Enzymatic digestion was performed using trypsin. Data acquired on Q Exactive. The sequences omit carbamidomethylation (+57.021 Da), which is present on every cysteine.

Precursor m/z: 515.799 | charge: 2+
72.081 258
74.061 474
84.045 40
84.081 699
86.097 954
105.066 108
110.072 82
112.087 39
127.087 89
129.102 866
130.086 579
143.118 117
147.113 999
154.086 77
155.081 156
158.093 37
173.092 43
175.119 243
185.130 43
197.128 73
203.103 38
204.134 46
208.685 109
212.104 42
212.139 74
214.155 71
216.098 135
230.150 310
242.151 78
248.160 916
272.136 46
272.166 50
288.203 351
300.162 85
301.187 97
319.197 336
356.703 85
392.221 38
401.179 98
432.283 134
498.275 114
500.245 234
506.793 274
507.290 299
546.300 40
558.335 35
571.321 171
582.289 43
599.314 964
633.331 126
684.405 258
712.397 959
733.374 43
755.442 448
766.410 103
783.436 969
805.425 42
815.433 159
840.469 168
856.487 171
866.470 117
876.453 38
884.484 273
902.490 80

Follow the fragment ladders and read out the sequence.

The precursor, m/z 515.799 with charge state 2+, has neutral mass 1029.583 Da.

y ladder, starting at 19.018 for water plus a proton, read from the C-terminus:
y1 147.113: +128.095 = K
y2 248.160: +101.047 = T
y3 319.197: +71.037 = A
y4 432.283: +113.086 = L/I
What remains between the final y ion and the whole peptide (MH+)? 598.31 = residues left unassigned

The b ladder begins at 1.007 (a proton) and is read from the N-terminus:
b2 272.136: +271.129 = a gap (could be D + R, in either order)
b3 401.179: +129.043 = E
b4 500.245: +99.066 = V
b5 599.314: +99.069 = V
b6 712.397: +113.083 = L/I
b7 783.436: +71.039 = A
b8 884.484: +101.048 = T
Going from the last b ion to the whole peptide (MH+ minus water): 128.10 = K

Combined: [gap 271.129]EVVLATK. These steps give only the mass of each gap. L stands for leucine or isoleucine, which have the same mass.

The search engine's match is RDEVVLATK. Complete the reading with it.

271.129: RD, 271.128 by calculation
The peptide's calculated mass is 1029.582 Da.

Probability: 99%
Peak labels: y1 at 147.113, y2 at 248.160, y3 at 319.197, y4 at 432.283, b2 at 272.136, b3 at 401.179, b4 at 500.245, b5 at 599.314, b5++ at 300.162, b6 at 712.397, b6++ at 356.703, b7 at 783.436, b7++ at 392.221, b8 at 884.484, y1-H2O at 129.102, y1-NH3 at 130.086, y2-H2O at 230.150, y3-H2O at 301.187, b5-NH3 at 582.289, b7-NH3 at 766.410, b8-H2O at 866.470, a5 at 571.321, a6 at 684.405, a7 at 755.442, a8 at 856.487, p-H2O++ at 506.793, p-NH3++ at 507.290, int(AT-H2O) at 155.081, int(AT) at 173.092, int(LA) at 185.130, imm V at 72.081, imm T at 74.061, imm E-H2O at 84.045, imm K-NH3 at 84.081, imm L/I at 86.097, imm R-NH3 at 112.087